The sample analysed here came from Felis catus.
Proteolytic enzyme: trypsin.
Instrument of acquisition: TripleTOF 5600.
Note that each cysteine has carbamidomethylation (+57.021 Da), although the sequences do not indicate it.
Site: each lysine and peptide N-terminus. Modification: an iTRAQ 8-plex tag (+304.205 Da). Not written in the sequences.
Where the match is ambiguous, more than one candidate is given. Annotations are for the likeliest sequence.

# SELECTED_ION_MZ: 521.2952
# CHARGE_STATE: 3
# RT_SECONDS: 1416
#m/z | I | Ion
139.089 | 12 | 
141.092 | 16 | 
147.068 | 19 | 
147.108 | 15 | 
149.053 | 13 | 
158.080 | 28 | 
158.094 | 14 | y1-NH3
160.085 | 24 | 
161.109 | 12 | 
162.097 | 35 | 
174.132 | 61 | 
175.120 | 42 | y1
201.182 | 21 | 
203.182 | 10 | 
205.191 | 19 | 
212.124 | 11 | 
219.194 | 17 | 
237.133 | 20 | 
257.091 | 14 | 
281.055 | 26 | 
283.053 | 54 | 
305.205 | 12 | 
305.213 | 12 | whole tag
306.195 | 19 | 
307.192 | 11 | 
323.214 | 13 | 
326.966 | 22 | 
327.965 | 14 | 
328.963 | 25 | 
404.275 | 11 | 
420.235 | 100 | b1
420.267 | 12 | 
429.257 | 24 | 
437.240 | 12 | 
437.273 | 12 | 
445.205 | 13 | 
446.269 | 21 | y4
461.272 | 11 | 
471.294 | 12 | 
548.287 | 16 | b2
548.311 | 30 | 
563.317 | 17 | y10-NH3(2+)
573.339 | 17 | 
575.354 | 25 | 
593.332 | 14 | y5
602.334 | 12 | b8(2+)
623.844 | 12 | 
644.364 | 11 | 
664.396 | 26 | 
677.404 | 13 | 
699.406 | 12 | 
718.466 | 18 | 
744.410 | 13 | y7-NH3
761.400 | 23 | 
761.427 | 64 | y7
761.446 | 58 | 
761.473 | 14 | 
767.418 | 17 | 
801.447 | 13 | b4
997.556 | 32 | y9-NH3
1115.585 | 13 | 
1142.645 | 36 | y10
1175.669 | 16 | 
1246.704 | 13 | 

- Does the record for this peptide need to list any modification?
  No, none to report.

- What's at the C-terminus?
  Arginine, i.e. R.

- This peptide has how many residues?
  11 residues.

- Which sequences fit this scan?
  1. DQPRPAFSAIR [near certain, 99%]